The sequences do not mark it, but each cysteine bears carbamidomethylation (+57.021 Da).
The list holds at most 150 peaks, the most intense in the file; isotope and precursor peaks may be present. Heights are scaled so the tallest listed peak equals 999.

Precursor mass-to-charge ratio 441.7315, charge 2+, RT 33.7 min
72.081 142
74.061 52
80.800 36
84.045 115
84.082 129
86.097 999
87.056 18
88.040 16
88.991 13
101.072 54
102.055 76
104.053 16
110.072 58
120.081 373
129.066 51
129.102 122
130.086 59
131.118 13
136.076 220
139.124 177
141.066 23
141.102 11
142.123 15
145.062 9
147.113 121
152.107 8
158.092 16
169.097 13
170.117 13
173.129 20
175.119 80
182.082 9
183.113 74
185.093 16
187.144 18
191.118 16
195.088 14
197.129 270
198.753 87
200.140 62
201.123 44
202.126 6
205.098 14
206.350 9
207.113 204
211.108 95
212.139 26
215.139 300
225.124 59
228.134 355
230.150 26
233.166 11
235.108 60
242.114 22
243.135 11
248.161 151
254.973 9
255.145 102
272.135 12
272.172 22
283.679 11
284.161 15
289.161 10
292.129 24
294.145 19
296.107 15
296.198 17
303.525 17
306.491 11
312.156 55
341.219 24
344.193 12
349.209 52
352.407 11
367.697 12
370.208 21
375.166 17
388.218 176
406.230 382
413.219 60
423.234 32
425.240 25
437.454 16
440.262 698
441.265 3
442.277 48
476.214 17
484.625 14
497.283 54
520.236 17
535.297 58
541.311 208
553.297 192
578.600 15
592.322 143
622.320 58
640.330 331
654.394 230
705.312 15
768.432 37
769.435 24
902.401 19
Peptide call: ELSFGTTK, probability 99%
Modified residues: none; Molecular formula: C39H63N9O14; Error: -1.1 ppm; Matched intensity: 51%; Bond coverage: 6 of 7; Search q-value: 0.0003; Measured neutral mass: 881.448 Da
Peak annotations:
imm(T) 74.061
imm(E-H2O) 84.045
imm(K-NH3) 84.082
imm(L/I) 86.097
a1 102.055
imm(F) 120.081
y1-H2O 129.102
y1-NH3 130.086
y1 147.113
int. LS-CO 173.129
int. LS-H2O 183.113
int. LS 201.123
int. LS isotope 202.126
int. FG 205.098
int. SF-CO 207.113
a2 215.139
b2-H2O 225.124
y2-H2O 230.150
int. SF 235.108
b2 243.135
y2 248.161
int. SFG 292.129
b3-H2O 312.156
y3 349.209
y4-H2O 388.218
y4 406.230
y5 553.297
y6-H2O 622.320
y6 640.330
Another precursor seems to contribute: LNLTPAPR, 2+, precursor 441.26. Ions: y1 175.119, b2 228.134, y2 272.172, b3 341.219, y4 440.262, y5 541.311, y6 654.394, y7 768.432

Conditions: Sampled organism(s): Schistosoma mansoni. The protein sample was treated with trypsin for digestion.